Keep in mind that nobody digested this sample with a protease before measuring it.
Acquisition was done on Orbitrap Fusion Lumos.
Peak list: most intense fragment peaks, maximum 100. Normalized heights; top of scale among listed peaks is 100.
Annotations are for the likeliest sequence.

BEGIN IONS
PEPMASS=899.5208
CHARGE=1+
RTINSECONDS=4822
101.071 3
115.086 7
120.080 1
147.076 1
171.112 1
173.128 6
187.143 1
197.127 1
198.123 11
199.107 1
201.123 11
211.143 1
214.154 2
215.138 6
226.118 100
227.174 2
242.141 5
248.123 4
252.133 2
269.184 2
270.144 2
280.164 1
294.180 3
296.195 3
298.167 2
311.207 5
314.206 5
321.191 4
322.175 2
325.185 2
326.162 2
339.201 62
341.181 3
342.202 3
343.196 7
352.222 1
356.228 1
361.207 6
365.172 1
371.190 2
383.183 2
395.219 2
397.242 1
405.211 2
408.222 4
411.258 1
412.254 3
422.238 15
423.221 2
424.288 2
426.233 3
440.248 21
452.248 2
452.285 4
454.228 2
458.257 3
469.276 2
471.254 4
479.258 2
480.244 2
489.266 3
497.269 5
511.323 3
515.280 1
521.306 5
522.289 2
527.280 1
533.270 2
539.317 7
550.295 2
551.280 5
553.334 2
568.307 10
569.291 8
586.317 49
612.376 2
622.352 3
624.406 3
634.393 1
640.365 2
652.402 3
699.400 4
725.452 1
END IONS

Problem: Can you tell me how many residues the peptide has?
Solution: It contains 9 residues.

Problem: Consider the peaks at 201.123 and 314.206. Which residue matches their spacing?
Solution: Observed 113.083, residue mass 113.084, matched to leucine or isoleucine (L/I).

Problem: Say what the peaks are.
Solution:
- 147.08: y2
- 248.12: y3
- 361.21: y4
- 489.27: y5
- 586.32: y6
- 699.40: y7
- 201.12: b2
- 314.21: b3
- 411.26: b4
- 539.32: b5
- 652.40: b6
- 343.20: y4-H2O
- 471.25: y5-H2O
- 568.31: y6-H2O
- 569.29: y6-NH3
- 521.31: b5-H2O
- 522.29: b5-NH3
- 634.39: b6-H2O
- 173.13: a2
- 511.32: a5
- 624.41: a6
- 339.20: internal LPQ
- 440.25: internal PQLT
- 452.29: internal LLPQ
- 497.27: internal PQLTG
- 101.07: immonium Q

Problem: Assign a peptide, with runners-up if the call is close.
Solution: SLLPQLTGA
Confidence in the match: 99%

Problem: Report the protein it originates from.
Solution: Nck-associated protein 1-like (NCKAP1L, P55160, Homo sapiens), residues 893 to 901.

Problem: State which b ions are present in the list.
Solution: b2, b3, b4, b5 and b6.

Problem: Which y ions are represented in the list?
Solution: y2, y3, y4, y5, y6 and y7.

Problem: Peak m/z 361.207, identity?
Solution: Peak m/z 361.207 -> y4: the last 4 residues (LTGA), charge 1+.